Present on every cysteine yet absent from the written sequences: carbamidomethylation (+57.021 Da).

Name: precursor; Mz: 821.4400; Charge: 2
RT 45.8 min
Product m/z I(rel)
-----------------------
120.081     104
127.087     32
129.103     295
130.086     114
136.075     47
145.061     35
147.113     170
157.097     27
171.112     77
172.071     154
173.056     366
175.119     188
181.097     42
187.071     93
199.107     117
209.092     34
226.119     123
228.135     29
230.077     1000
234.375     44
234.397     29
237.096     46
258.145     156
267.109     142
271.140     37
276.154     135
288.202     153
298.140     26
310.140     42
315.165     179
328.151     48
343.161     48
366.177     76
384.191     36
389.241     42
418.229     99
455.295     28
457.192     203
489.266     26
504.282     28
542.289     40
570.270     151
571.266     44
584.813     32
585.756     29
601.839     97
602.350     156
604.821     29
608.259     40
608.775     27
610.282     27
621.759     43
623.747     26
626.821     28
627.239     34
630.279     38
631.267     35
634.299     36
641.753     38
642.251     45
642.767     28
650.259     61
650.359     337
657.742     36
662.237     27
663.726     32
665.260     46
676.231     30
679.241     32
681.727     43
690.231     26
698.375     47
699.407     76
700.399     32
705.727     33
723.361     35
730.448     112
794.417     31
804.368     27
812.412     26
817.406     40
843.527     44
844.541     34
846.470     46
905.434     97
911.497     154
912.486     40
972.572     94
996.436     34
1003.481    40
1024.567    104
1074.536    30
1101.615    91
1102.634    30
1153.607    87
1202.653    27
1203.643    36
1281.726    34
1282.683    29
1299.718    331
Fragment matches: 147.113: y1 +K; 276.154: y2 +E; 389.241: y3 +L; 602.350: y5 +NV; 730.448: y6 +K; 843.527: y7 +I; 972.572: y8 +E; 1101.615: y9 +E; 1202.653: y10 +T; 601.839: y10++; 1299.718: y11 +P; 650.359: y11++; 173.056: b1 +(carb)-E; 230.077: b2 +G; 343.161: b3 +L; 129.103: y1-H2O; 130.086: y1-NH3; 258.145: y2-H2O; 1282.683: y11-NH3; 145.061: a1; 315.165: a3; 171.112: GL internal; 181.097: PT-H2O internal; 199.107: PT internal; 310.140: PTE-H2O internal; 328.151: PTE internal; 455.295: IKNV internal; 457.192: PTEE internal; 698.375: PTEEIK internal
Likeliest peptide: (carb)-EGLPTEEIKNVLEK
Conf.: confident
PTMs: carbamylation on the N-terminus | Monoisotopic mass: 1640.8621 Da | Species: Homo sapiens | Order taken from the database: N10-V11

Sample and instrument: In terms of species, the sample is from Homo sapiens. Sample details: material: lung tissue; clinical group: lung squamous cell carcinoma tumor; method: label-free LC-MS/MS, Q Exactive, basic reversed-phase fractionation; fraction: bRPLC fraction 12. Protein digestion was performed with trypsin. Frag. method: HCD.